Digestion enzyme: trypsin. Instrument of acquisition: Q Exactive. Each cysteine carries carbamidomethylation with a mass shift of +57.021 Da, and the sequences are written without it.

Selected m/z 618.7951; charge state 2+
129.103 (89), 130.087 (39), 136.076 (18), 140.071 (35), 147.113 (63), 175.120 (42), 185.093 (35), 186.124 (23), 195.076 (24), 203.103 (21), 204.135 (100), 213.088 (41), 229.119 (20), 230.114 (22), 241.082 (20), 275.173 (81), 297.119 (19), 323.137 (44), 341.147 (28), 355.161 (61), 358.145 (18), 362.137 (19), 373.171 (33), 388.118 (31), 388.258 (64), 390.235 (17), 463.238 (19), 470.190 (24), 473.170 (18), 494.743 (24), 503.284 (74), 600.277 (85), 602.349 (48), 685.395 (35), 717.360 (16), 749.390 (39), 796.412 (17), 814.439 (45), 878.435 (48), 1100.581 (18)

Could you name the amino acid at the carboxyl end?
K (lysine).

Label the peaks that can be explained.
{"147.113": "y1 +K", "204.135": "y2 +G", "275.173": "y3 +A", "388.258": "y4 +L", "503.284": "y5 +D", "602.349": "y6 +V", "749.390": "y7 +M[Oxidation]", "878.435": "y8 +E", "129.103": "y1-18", "130.087": "y1-17", "186.124": "y2-18", "685.395": "y7-64", "814.439": "y8-64", "494.743": "y9-18^2+", "213.088": "b2-18", "341.147": "b3-18", "470.190": "b4-18", "203.103": "a2", "229.119": "int DL", "230.114": "int TQ", "362.137": "int M[Oxidation]VD"}

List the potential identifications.
#1 ETQEM[Oxidation]VDLAGK (confidence 0.99)

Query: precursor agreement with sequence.
Referenced to the computed m/z of 618.7925, the error is +4.3 ppm.

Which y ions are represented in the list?
y1, y2, y3, y4, y5, y6, y7 and y8.